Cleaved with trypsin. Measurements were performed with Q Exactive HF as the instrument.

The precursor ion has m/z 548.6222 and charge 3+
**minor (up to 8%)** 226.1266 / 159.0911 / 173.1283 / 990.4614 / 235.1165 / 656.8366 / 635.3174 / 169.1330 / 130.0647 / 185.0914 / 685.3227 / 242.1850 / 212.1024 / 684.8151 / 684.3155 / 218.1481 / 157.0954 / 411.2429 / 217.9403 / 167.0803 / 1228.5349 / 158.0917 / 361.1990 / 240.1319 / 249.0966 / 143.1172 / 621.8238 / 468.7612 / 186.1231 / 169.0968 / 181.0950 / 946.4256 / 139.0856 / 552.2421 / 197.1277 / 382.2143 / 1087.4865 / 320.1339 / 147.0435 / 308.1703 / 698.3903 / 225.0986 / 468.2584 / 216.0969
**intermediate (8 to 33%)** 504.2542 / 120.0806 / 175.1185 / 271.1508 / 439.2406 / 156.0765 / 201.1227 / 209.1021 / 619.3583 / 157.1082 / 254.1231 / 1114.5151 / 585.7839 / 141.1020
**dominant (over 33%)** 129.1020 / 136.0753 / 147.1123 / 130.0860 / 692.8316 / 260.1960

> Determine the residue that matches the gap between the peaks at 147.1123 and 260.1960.
Taking the difference yields 113.0837, in agreement with leucine or isoleucine (L/I), residue mass 113.0841.

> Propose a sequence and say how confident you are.
RNPAPAREDYVDLK (0.99)

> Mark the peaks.
mz,ion
147.11,y1
260.20,y2
271.15,b2
439.24,b4
382.21,b7^2+
504.25,b9^2+
585.78,b10^2+
635.32,b11^2+
692.83,b12^2+
129.10,y1-H2O
130.09,y1-NH3
242.19,y2-H2O
254.12,b2-NH3
684.32,b12-NH3^2+
411.24,a4
141.10,PA-CO internal
169.10,PA internal
212.10,NP internal
240.13,APA internal
136.08,imm(Y)
684.82,b12-NH3^2+ 13C
685.32,b12-NH3^2+ 13C2

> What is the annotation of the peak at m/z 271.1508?
mz=271.1508; ion=b2; description=the first 2 residues (RN), charge 1+